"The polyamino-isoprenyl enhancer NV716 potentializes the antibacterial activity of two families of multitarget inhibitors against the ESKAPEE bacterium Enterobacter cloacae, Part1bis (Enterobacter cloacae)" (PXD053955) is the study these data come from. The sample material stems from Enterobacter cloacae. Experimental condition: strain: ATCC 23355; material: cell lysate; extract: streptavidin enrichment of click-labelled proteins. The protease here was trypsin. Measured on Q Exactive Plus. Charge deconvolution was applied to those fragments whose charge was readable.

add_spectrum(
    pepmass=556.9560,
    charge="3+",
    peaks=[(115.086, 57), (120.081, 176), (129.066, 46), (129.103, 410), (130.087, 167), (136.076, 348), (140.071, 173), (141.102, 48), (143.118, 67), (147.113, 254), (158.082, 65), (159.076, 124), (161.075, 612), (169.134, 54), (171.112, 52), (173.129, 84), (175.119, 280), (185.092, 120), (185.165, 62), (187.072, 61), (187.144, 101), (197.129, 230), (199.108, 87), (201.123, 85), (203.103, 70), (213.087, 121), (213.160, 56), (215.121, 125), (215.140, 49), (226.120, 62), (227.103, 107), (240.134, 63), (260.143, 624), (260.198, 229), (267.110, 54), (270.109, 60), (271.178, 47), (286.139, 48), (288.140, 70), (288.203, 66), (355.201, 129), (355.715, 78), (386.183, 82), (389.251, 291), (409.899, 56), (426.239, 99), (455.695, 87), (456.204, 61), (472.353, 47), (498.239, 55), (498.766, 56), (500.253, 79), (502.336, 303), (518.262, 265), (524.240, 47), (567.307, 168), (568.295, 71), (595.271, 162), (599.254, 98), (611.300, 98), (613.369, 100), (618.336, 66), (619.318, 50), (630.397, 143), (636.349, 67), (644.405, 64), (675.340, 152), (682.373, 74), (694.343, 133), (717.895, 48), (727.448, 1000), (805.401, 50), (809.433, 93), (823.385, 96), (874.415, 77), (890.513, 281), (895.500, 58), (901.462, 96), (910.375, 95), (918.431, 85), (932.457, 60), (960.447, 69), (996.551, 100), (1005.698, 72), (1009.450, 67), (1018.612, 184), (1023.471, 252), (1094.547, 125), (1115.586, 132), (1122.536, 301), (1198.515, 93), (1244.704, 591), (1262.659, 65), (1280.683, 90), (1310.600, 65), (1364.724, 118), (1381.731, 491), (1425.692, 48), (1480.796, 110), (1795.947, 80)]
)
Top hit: (+57.02)-MVTFHTNHGDIVIK, 80%; alternatively M(+57.02)VTFHTNHGDIVIK, 5%
These differ only in where the modification sits.
Annotation under the best match:
y1: 147.113
y2: 260.198
y4: 472.353
y6: 644.405
y8: 895.500
y9: 996.551
y10++: 567.307
y11: 1280.683
y12: 1381.731
y13: 1480.796
b2: 288.140
b10++: 599.254
b11: 1310.600
y1-H2O: 129.103
y1-NH3: 130.087
y10-H2O: 1115.586
y11-H2O: 1262.659
a1: 161.075
a2: 260.143
int. GDI: 286.139
int. TFH: 386.183
imm(F): 120.081